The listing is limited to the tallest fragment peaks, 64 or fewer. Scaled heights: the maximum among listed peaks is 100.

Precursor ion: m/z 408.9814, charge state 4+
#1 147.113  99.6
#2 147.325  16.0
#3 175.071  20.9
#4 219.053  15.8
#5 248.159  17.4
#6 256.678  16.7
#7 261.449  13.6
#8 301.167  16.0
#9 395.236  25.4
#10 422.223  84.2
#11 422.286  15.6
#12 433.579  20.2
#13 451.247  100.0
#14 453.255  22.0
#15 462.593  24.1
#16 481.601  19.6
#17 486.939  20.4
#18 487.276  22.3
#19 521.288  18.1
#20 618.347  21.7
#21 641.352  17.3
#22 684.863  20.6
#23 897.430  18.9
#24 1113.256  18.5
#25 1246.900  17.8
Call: RQHSRPRPPVSSTK
Probability correct: 90%
Modified residues: none
Calculated mass: 1631.8968 Da
Bonds covered: 6 of 13
Protein's organism: Homo sapiens
Order not fixed by the main ion series: R1-H3, S4-P8, V10-S11
Identified fragments:
147.113  y1
175.071  internal SS
248.159  y2
301.167  y6-NH3^2
422.223  b3
433.579  b11^3
451.247  b7-NH3^2
462.593  b12^3
521.288  y5
618.347  y6
641.352  b11-NH3^2
684.863  b12-NH3^2

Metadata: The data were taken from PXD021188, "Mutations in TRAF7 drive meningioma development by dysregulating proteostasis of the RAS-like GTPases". Source organism: Homo sapiens. Conditions of this sample: material: primary meningeal cells; extract: tryptic digest, total proteome. Digested with trypsin. Instrument: Q Exactive HF.